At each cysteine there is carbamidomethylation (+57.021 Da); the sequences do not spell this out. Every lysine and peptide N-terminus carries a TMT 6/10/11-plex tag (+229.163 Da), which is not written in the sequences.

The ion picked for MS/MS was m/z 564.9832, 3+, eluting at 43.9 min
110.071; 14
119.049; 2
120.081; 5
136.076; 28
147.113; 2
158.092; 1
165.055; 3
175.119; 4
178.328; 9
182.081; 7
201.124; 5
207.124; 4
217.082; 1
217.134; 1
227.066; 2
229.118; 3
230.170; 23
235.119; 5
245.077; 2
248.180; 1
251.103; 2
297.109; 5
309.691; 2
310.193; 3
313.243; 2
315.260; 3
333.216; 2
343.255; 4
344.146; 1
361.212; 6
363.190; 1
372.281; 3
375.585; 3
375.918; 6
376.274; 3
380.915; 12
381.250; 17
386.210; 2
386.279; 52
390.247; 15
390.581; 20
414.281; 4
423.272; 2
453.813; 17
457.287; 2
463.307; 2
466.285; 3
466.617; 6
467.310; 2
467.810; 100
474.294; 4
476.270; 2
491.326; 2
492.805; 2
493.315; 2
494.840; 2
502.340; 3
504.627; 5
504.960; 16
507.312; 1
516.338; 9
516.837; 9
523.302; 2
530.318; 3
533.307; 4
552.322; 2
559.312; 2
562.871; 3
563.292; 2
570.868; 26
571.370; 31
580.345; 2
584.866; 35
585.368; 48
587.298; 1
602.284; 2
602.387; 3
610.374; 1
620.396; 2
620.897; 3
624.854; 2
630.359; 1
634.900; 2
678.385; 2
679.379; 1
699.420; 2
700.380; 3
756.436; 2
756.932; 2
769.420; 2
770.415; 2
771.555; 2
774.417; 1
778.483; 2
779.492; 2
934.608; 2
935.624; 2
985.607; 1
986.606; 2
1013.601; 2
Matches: {"IAKYPHVEDY": "99%"}
Calculated monoisotopic mass: 1691.9289 Da; Intensity explained: 50%; Protein match: Proteasome activator complex subunit 3 (PSME3, P61289); Protein positions: 193-202; Taxon: Homo sapiens; Observed mass: 1691.928 Da; Termini: one end was not made by the enzyme
Interpreted peaks: y1 at 182.081, y2 at 297.109, b1 at 343.255, b3 at 771.555, b3^2+ at 386.279, b4 at 934.608, b4^2+ at 467.810, b5^2+ at 516.338, b6^2+ at 584.866, b9^2+ at 756.436, a1 at 315.260, precursor-NH3^3+ at 559.312, internal-VED at 344.146, immonium H at 110.071, immonium Y at 136.076, cleaved tag at 230.170, b5^2+ iso1 at 516.837, b6^2+ iso1 at 585.368, b9^2+ iso1 at 756.932

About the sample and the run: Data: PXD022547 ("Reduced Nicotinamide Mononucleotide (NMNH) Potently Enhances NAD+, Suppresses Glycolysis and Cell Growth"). The analysed material came from Homo sapiens. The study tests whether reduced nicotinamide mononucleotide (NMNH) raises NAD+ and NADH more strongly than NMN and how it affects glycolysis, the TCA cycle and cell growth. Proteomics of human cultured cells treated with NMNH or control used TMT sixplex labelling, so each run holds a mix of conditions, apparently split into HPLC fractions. Sample conditions: material: cultured cells. Proteins were subjected to digestion with trypsin. Mass spectrometer Orbitrap Fusion Lumos, fragmentation HCD.